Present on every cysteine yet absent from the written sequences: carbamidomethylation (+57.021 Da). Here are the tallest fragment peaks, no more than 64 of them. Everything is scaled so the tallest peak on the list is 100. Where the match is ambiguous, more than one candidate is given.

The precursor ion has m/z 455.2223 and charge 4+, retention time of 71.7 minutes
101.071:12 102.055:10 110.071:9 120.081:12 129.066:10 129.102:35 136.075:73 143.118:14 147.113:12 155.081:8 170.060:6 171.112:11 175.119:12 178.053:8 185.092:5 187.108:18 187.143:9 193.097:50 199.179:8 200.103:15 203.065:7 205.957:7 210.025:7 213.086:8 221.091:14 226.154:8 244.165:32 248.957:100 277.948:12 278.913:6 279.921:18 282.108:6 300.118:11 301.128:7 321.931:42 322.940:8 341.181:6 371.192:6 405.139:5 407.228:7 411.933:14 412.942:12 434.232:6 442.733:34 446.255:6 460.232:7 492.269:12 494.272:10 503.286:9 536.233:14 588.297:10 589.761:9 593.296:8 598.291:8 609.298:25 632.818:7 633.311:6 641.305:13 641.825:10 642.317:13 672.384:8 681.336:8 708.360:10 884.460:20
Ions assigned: immonium H (110.071); y1-H2O (129.102); immonium Y (136.075); a2 (143.118); y1 (147.113); b2 (171.112); y2-H2O (226.154); y2 (244.165); int(SDP-H2O) (282.108); int(SDP) (300.118); int(PDK) (341.181); y3 (407.228); y7²⁺ (442.733); y8²⁺ (492.269); b5 (536.233); y10²⁺ (593.296); y11-H2O²⁺ (632.818); y11-NH3²⁺ (633.311); int(PDKHY) (641.305); y11²⁺ (641.825); y5 (672.384); y7 (884.460)
Top candidate: IGYSDPSDVPDKHYPK (confident)
Modifications: none | Elemental formula: C82H120N20O27 | Intensity explained: 38% | Taxon: Homo sapiens | Stretches of unproven order: I1-G2, Y3-D5, S7-D8, P10-D11, K12-H13

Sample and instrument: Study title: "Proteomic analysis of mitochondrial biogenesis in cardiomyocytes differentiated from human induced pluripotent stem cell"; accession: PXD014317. Species in the dataset: Homo sapiens and Mus musculus. Recorded for this sample: material: iPSC-derived cardiomyocytes; time: day 105 of differentiation; extract: mitochondria-enriched protein extract. Peptides were generated by digestion with trypsin. Mass spectrometer: Q Exactive.